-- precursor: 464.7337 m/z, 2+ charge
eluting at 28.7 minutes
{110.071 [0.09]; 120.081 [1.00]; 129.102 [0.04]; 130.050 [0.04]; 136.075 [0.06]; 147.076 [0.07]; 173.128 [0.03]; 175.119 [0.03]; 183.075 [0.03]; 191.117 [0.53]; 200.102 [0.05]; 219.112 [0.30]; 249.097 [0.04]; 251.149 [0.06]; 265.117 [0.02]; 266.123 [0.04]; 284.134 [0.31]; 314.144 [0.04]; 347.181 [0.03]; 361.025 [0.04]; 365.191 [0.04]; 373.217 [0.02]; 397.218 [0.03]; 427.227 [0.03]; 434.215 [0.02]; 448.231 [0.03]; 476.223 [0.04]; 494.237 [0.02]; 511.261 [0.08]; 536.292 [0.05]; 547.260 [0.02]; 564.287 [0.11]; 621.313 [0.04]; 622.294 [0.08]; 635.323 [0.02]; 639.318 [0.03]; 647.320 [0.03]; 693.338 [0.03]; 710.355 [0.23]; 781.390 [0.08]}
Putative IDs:
* FAAQNLHQ [very strong, 99%]
PTMs: none; Precursor mass error: -3.7 ppm; Cleavages seen: 7 of 7; Organism: Homo sapiens; Residues whose order the peaks leave open: none
Peak labels: 120.081 immonium F; 191.117 a2; 284.134 y2; 219.112 b2; 710.355 y6; 110.071 immonium H; 622.294 y5-NH3; 781.390 y7; 511.261 y4; 147.076 y1; 251.149 int LH; 200.102 int AQ; 266.123 y2-H2O; 365.191 int NLH; 314.144 int AQN; 130.050 y1-NH3; 397.218 y3; 639.318 y5; 427.227 int AQNL; 494.237 y4-NH3

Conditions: Sample: Homo sapiens. The method of fragmentation was HCD.